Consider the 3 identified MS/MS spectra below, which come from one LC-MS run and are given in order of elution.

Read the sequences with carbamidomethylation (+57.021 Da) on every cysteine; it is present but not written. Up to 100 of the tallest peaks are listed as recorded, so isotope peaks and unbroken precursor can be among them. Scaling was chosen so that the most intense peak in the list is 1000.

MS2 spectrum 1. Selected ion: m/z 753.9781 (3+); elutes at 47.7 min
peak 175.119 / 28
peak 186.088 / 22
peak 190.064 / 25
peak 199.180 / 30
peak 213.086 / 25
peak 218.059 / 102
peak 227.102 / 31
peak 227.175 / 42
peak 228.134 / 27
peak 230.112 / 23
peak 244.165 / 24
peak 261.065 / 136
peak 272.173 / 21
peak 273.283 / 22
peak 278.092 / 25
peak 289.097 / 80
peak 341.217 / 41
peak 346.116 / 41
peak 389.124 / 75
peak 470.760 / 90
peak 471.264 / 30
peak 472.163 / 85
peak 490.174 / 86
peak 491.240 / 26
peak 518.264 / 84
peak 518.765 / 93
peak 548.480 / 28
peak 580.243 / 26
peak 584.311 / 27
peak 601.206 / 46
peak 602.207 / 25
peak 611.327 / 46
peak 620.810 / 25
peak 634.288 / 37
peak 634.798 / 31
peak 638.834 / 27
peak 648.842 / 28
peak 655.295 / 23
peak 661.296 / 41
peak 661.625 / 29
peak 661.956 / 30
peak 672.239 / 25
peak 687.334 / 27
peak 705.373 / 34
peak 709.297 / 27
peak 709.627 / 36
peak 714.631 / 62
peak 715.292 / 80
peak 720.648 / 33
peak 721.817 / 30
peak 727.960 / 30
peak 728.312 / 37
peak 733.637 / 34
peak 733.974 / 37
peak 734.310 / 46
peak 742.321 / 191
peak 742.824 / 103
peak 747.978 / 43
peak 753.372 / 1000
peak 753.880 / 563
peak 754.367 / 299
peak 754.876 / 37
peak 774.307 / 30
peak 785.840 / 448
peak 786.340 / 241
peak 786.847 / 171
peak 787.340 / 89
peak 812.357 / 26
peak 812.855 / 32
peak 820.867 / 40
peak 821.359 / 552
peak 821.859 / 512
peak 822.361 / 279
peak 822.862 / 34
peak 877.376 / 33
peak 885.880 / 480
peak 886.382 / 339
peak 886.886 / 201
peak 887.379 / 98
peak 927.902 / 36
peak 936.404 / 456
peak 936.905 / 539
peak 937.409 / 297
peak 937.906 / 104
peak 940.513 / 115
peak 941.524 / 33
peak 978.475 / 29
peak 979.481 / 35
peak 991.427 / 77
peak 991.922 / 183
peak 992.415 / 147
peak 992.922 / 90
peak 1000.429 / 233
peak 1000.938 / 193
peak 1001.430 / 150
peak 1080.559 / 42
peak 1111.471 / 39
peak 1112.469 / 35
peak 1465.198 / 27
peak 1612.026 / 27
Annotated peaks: y1 = 175.12 | CG-28 internal = 190.06 | CG internal = 218.06 | QT internal = 230.11 | b2 = 261.07 | CQ internal = 289.10 | b3 = 389.12 | b4-18 = 472.16 | b4 = 490.17 | y4 = 491.24 | b5-18 = 601.21 | b5-18 iso1 = 602.21 | y10^2 = 634.29 | b6-18 = 672.24 | y12^2 = 742.32 | y12^2 iso1 = 742.82 | p-18^3 = 747.98 | y13^2 = 785.84 | y13^2 iso1 = 786.34 | y13^2 iso2 = 786.85 | y14-18^2 = 812.36 | y14-18^2 iso1 = 812.86 | y14^2 = 821.36 | y14^2 iso1 = 821.86 | y14^2 iso2 = 822.36 | y14^2 iso3 = 822.86 | y15^2 = 885.88 | y15^2 iso1 = 886.38 | y15^2 iso2 = 886.89 | y16^2 = 936.40 | y16^2 iso1 = 936.91 | y16^2 iso2 = 937.41 | y16^2 iso3 = 937.91 | y17-18^2 = 991.43 | y17-17^2 = 991.92 | y17-17^2 iso1 = 992.42 | y17-17^2 iso2 = 992.92 | y17^2 = 1000.43 | y17^2 iso1 = 1000.94 | y9 = 1111.47 | y9 iso1 = 1112.47
Match: [+43.0058]-GCQTEASSERPFSCEVCGR (99%)

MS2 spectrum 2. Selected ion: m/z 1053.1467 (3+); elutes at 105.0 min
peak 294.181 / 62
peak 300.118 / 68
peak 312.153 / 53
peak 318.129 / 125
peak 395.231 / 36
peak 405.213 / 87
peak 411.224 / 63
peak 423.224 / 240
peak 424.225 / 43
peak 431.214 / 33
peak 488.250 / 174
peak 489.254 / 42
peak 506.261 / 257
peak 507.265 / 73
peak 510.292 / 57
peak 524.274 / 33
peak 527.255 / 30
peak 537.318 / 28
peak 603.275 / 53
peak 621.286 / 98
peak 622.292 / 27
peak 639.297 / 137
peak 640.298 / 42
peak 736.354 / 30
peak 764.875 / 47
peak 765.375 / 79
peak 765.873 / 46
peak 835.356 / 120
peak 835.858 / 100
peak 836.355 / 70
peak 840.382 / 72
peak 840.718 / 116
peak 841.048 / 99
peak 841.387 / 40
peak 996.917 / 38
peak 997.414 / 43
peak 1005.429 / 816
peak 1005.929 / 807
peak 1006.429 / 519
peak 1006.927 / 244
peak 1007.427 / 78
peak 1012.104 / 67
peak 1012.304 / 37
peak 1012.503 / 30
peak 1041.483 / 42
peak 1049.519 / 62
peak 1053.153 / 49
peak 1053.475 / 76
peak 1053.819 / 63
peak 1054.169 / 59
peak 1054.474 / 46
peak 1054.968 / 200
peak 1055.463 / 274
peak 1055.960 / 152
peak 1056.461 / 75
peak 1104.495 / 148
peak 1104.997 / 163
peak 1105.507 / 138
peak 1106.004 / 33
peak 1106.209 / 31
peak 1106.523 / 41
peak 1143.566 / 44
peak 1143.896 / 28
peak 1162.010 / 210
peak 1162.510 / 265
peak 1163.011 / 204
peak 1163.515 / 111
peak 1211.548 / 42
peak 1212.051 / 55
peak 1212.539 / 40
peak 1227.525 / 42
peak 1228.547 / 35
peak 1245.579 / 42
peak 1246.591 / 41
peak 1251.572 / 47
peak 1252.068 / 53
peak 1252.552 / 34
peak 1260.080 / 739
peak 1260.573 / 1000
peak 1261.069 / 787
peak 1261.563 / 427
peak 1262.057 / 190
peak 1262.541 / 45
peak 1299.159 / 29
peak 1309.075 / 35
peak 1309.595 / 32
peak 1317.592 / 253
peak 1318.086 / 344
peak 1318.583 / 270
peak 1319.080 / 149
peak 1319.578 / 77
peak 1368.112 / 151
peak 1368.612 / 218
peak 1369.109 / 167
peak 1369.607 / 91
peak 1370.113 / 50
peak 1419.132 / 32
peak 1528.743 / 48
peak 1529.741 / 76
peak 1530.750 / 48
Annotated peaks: a3 = 294.18 | TTD-18 internal = 300.12 | TTD internal = 318.13 | a4 = 395.23 | b4-18 = 405.21 | PVDV internal = 411.22 | b4 = 423.22 | b4 iso1 = 424.23 | LTTD internal = 431.21 | b5-18 = 506.26 | b5-18 iso1 = 507.27 | PVDVV internal = 510.29 | b5 = 524.27 | b6-18 = 621.29 | b6-18 iso1 = 622.29 | b6 = 639.30 | b6 iso1 = 640.30 | b7 = 736.35 | y12^2 = 835.36 | y12^2 iso1 = 835.86 | y12^2 iso2 = 836.36 | y15-17^2 = 996.92 | y15-17^2 iso1 = 997.41 | y15^2 = 1005.43 | y15^2 iso1 = 1005.93 | y15^2 iso2 = 1006.43 | y15^2 iso3 = 1006.93 | b10 = 1049.52 | p^3 = 1053.15 | y16^2 = 1054.97 | y16^2 iso1 = 1055.46 | y16^2 iso2 = 1055.96 | y16^2 iso3 = 1056.46 | y17^2 = 1104.50 | y17^2 iso1 = 1105.00 | y17^2 iso2 = 1105.51 | y17^2 iso3 = 1106.00 | y18^2 = 1162.01 | y18^2 iso1 = 1162.51 | y18^2 iso2 = 1163.01 | y18^2 iso3 = 1163.52 | y19^2 = 1211.55 | y19^2 iso1 = 1212.05 | y8 = 1227.53 | y20-17^2 = 1251.57 | y20-17^2 iso1 = 1252.07 | y20^2 = 1260.08 | y20^2 iso1 = 1260.57 | y20^2 iso2 = 1261.07 | y20^2 iso3 = 1261.56 | y21-17^2 = 1309.08 | y21^2 = 1317.59 | y21^2 iso1 = 1318.09 | y21^2 iso2 = 1318.58 | y21^2 iso3 = 1319.08 | y22^2 = 1368.11 | y22^2 iso1 = 1368.61 | y22^2 iso2 = 1369.11 | y22^2 iso3 = 1369.61 | b15-17 = 1528.74 | b15-17 iso1 = 1529.74 | b15-17 iso2 = 1530.75
Match: [-17.0265]-QPLTTDPVDVVPQDGRNDFYCWVCHR (99%)

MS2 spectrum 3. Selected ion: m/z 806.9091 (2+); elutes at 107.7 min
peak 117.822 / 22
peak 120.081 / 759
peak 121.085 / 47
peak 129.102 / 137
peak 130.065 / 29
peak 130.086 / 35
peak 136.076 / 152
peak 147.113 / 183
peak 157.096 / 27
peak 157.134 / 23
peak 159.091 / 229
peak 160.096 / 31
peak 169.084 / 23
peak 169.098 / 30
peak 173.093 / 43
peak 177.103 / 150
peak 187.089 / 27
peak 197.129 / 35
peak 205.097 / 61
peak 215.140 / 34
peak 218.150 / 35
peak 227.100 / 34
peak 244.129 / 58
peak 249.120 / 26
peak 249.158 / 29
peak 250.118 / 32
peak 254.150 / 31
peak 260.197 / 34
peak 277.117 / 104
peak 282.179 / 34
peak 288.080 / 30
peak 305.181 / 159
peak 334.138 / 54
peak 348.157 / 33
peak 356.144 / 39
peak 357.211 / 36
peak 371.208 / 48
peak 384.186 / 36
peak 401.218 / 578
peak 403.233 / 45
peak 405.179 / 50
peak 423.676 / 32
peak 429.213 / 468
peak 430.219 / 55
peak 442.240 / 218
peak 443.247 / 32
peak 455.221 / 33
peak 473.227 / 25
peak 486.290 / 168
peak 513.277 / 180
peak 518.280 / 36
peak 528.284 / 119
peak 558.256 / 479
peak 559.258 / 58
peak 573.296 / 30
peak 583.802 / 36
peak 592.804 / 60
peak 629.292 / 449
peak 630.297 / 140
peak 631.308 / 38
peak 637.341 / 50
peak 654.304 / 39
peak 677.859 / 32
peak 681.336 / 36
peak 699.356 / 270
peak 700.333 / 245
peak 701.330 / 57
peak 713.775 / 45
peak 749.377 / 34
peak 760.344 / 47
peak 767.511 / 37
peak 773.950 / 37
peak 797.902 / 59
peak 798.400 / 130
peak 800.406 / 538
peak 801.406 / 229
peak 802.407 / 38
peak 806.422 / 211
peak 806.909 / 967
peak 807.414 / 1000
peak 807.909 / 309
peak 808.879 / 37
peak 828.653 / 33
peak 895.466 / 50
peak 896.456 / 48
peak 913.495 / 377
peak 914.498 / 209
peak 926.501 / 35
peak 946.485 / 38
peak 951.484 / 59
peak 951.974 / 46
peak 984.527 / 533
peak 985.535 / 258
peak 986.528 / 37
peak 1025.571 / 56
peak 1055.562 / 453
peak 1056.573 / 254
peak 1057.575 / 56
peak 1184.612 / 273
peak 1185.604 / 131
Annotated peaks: imm(F) = 120.08 | imm(F) iso1 = 121.09 | y1-18 = 129.10 | y1-17 = 130.09 | y1 = 147.11 | imm(W) = 159.09 | imm(W) iso1 = 160.10 | GF-28 internal = 177.10 | a2 = 197.13 | GF internal = 205.10 | LT internal = 215.14 | y2 = 218.15 | a3 = 254.15 | FE internal = 277.12 | y3 = 305.18 | GFE internal = 334.14 | FEA internal = 348.16 | AALT internal = 357.21 | a4 = 401.22 | GFEA internal = 405.18 | b4 = 429.21 | b4 iso1 = 430.22 | y4 = 442.24 | y4 iso1 = 443.25 | y5 = 513.28 | y10^2 = 528.28 | b5 = 558.26 | b5 iso1 = 559.26 | y11-18^2 = 583.80 | y11^2 = 592.80 | b6 = 629.29 | b6 iso1 = 630.30 | y6 = 699.36 | b7 = 700.33 | b7 iso1 = 701.33 | p-18^2 = 797.90 | p-17^2 = 798.40 | y7 = 800.41 | y7 iso1 = 801.41 | y7 iso2 = 802.41 | p^2 = 806.91 | p^2 iso1 = 807.41 | p^2 iso2 = 807.91 | b9-18 = 896.46 | y8 = 913.50 | y8 iso1 = 914.50 | y9 = 984.53 | y9 iso1 = 985.54 | y10 = 1055.56 | y10 iso1 = 1056.57 | y10 iso2 = 1057.58 | y11 = 1184.61
Match: [-17.0265]-QLGFEAALTWAHSAK (99%)

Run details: Sample: Homo sapiens. Conditions of this sample: strain: U2OS; treatment: hydroxyurea; time: 24 h; extract: His10-SUMO-2 conjugate purification (denaturing). Digestion: trypsin. Note that fragmentation was by HCD.